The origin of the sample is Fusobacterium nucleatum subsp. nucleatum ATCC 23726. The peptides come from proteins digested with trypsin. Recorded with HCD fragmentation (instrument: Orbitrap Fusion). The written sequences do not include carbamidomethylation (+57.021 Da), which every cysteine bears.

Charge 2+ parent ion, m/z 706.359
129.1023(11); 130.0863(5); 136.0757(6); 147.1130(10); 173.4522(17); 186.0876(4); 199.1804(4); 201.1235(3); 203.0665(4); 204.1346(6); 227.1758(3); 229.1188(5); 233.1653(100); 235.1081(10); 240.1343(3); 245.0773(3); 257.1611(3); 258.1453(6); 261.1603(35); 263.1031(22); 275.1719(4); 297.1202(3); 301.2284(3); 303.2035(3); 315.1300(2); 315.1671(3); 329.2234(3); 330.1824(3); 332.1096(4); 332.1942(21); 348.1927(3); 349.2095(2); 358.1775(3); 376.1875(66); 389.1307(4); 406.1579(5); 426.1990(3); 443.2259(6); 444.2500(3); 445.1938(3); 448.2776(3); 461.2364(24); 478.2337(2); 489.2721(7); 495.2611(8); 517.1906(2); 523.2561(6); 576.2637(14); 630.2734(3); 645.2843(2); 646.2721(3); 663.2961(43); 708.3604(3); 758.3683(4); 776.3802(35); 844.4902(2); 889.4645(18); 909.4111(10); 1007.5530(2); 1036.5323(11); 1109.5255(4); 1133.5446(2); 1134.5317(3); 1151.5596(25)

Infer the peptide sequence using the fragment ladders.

For precursor m/z 706.359 and charge 2+: neutral mass 1410.703 Da.

Reading the y ions from the C-terminus, with water plus a proton (19.018) as the start:
y1 147.1130: +128.0952 = K
y2 275.1719: +128.0589 = Q
y3 332.1942: +57.0223 = G
y4 461.2364: +129.0422 = E
y5 576.2637: +115.0273 = D
y6 663.2961: +87.0324 = S
y7 776.3802: +113.0841 = L/I
y8 889.4645: +113.0843 = L/I
y9 1036.5323: +147.0678 = F
y10 1151.5596: +115.0273 = D
Difference between MH+ and the last y ion: 260.15 = maybe F + L/I; order not shown

b ions, from the N-terminus, starting at a proton (1.007):
b2 261.1603: +260.1530 = maybe F + L/I; order not shown
b3 376.1875: +115.0272 = D
b4 523.2561: +147.0686 = F

Sequence with mass gaps: [260.1530]DFLLSDEGQK. Read L as L or I.

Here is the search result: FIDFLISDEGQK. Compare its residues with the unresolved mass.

- FI: calculated 260.152, observed 260.1530
Peptide mass: 1410.703 Da (calculated).

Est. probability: 99%
Labelled peaks:
- y1-H2O, 129.1023
- y1-NH3, 130.0863
- y1, 147.1130
- GQ internal, 186.0876
- LI-CO internal, 199.1804
- IS internal, 201.1235
- SD internal, 203.0665
- LI internal, 227.1758
- ID internal, 229.1188
- a2, 233.1653
- DF-CO internal, 235.1081
- DE internal, 245.0773
- y2-H2O, 257.1611
- y2-NH3, 258.1453
- b2, 261.1603
- DF internal, 263.1031
- y2, 275.1719
- EGQ-H2O internal, 297.1202
- EGQ internal, 315.1300
- y3-NH3, 315.1671
- SDE internal, 332.1096
- y3, 332.1942
- a3, 348.1927
- b3-H2O, 358.1775
- b3, 376.1875
- SDEG internal, 389.1307
- y4-H2O, 443.2259
- ISDE internal, 445.1938
- y4, 461.2364
- IDFL internal, 489.2721
- a4, 495.2611
- b4, 523.2561
- y5, 576.2637
- y6-H2O, 645.2843
- y6-NH3, 646.2721
- y6, 663.2961
- y7-H2O, 758.3683
- y7, 776.3802
- y8, 889.4645
- y9, 1036.5323
- y10-H2O, 1133.5446
- y10-NH3, 1134.5317
- y10, 1151.5596